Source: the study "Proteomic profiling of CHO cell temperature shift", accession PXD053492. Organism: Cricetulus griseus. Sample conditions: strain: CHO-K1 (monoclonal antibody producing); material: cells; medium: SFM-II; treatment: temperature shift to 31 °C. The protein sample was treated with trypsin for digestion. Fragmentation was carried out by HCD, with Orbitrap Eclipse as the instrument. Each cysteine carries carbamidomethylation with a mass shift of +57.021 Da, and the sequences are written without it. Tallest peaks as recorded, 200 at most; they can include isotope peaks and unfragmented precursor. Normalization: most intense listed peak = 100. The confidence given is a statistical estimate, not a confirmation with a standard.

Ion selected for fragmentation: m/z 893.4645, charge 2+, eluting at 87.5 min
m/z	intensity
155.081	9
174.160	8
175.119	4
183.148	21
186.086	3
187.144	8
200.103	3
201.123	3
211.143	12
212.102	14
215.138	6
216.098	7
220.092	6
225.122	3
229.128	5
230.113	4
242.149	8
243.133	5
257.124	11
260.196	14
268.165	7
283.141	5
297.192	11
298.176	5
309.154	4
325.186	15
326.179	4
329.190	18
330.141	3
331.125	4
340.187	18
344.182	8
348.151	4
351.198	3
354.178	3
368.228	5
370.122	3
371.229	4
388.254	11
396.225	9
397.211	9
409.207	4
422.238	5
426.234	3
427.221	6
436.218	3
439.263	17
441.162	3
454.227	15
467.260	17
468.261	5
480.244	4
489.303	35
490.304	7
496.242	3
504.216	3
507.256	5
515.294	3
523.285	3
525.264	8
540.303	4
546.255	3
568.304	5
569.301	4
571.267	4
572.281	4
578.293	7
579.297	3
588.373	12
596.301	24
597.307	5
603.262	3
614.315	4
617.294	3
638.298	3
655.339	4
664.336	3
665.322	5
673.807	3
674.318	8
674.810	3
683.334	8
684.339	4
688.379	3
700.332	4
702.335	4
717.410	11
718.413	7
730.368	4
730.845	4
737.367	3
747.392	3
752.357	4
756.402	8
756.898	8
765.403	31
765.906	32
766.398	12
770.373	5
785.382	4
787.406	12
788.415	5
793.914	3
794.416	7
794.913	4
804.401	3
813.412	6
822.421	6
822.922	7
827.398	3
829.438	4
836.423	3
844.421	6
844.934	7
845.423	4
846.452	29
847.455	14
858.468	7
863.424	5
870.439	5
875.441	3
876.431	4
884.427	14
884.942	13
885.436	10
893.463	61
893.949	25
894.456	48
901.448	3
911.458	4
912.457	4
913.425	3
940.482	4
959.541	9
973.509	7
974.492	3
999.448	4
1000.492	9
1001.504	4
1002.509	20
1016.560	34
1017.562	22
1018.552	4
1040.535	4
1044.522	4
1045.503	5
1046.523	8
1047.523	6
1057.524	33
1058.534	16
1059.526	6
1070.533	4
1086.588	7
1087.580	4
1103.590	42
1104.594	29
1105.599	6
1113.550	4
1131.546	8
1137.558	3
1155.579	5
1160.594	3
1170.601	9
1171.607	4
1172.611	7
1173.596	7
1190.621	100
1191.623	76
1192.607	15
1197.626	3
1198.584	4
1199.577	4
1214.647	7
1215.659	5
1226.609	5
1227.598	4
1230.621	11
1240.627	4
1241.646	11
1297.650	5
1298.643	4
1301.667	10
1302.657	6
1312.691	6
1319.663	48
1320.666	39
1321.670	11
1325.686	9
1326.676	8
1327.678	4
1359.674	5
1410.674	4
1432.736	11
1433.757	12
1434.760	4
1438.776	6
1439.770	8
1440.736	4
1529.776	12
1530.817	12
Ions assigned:
* 155.08 = internal GP
* 183.15 = internal PL-CO
* 186.09 = internal AGG
* 200.10 = b3
* 201.12 = internal VT
* 211.14 = internal PL
* 212.10 = internal GGP
* 215.14 = internal LE-CO
* 225.12 = internal LE-H2O
* 229.13 = a4
* 230.11 = internal TQ
* 242.15 = internal QL
* 243.13 = internal LE
* 257.12 = b4
* 260.20 = y2
* 268.17 = internal GPL
* 283.14 = internal AGGP
* 325.19 = internal GGPL
* 326.18 = a5
* 340.19 = internal PLE
* 354.18 = b5
* 371.23 = y3-NH3
* 388.25 = y3
* 439.26 = a6
* 467.26 = b6
* 468.26 = b6 isotope
* 489.30 = y4
* 490.30 = y4 isotope
* 568.30 = a7
* 571.27 = internal PLESSG
* 578.29 = b7-H2O
* 579.30 = b7-H2O isotope
* 588.37 = y5
* 596.30 = b7
* 597.31 = b7 isotope
* 655.34 = a8
* 665.32 = b8-H2O
* 683.33 = b8
* 684.34 = b8 isotope
* 717.41 = y6
* 718.41 = y6 isotope
* 752.36 = b9-H2O
* 756.40 = y14-H2O++
* 756.90 = y14-H2O++ isotope
* 765.40 = y14++
* 765.91 = y14++ isotope
* 770.37 = b9
* 793.91 = y15++
* 813.41 = y16-H2O++
* 822.42 = y16++
* 822.92 = y16++ isotope
* 846.45 = y7
* 847.46 = y7 isotope
* 884.94 = p-NH3++
* 885.44 = p-NH3++ isotope
* 893.46 = p++
* 959.54 = y8
* 1016.56 = y9
* 1017.56 = y9 isotope
* 1103.59 = y10
* 1104.59 = y10 isotope
* 1105.60 = y10 2nd isotope
* 1172.61 = y11-H2O
* 1173.60 = y11-NH3
* 1190.62 = y11
* 1191.62 = y11 isotope
* 1319.66 = y12
* 1320.67 = y12 isotope
* 1321.67 = y12 2nd isotope
* 1432.74 = y13
Shortlist:
  AAGGPLESSGIEEVTQLK, 0.99
Mass error: -0.6 ppm
Explained intensity: 56%
Backbone bonds with an ion: 15 of 17
Precursor neutral mass: 1784.914 Da